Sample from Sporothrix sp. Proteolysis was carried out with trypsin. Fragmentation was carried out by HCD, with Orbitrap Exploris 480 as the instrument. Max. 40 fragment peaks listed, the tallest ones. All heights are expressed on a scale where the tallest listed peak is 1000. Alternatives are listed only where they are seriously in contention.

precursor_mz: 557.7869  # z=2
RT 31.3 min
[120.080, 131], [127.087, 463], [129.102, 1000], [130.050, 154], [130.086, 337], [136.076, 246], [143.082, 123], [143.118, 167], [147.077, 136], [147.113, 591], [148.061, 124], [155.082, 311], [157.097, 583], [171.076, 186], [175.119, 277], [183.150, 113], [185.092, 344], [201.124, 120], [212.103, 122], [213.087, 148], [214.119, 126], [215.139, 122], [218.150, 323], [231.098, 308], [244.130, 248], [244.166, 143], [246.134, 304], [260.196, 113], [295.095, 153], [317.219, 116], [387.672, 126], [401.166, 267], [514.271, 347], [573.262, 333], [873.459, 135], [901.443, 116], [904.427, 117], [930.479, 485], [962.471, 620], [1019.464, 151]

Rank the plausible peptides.
SPGGANQWVAK (99%)

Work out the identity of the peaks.
  147.113 y1
  218.150 y2
  317.219 y3
  873.459 y8
  930.479 y9
  514.271 y10^2+
  185.092 b2
  129.102 y1-H2O
  130.086 y1-NH3
  201.124 y2-NH3
  157.097 a2
  214.119 a3
  212.103 internal PGG

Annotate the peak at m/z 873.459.
Ion: y8. m/z: 873.459. Corresponds to the last 8 residues (GANQWVAK), charge 1+.

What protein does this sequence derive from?
Catalase-peroxidase (katG, A0ABP0BE29, Sporothrix eucalyptigena), residues 341 to 351; the same sequence is also encoded elsewhere (other genes: 1).